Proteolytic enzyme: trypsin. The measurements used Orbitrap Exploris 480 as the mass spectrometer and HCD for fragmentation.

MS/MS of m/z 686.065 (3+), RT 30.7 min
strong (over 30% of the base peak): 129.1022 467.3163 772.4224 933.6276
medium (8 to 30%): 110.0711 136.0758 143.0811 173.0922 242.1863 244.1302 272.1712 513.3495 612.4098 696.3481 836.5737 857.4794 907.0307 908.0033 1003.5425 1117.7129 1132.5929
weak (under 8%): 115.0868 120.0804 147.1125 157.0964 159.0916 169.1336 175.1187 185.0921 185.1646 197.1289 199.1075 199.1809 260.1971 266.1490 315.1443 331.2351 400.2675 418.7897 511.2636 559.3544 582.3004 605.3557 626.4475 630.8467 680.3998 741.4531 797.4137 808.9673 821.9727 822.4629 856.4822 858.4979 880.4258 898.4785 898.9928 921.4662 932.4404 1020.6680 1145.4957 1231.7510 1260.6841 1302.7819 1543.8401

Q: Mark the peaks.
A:
467.3163	y8(2+)
933.6276	y8
1117.7129	y10
836.5737	y7
272.1712	y2
696.3481	int(PVWQAN)
907.0307	y16(2+)
143.0811	b2
244.1302	b3
513.3495	y4
418.7897	y7(2+)
808.9673	y14(2+)
511.2636	int(PVWQ)
115.0868	a2
1543.8401	b15
582.3004	int(PVWQA)
159.0916	Imm-W
1231.7510	y11
1302.7819	y12
559.3544	y10(2+)
400.2675	y3
858.4979	y15(2+)
921.4662	b9-H2O
1020.6680	y9

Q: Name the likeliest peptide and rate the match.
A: AATPVWQANPSPPIILKRP
Est. probability: 99%
Lower-ranked matches: nothing close

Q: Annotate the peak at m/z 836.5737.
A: At m/z 836.5737: y7, corresponding to the last 7 residues (PIILKRP), charge 1+.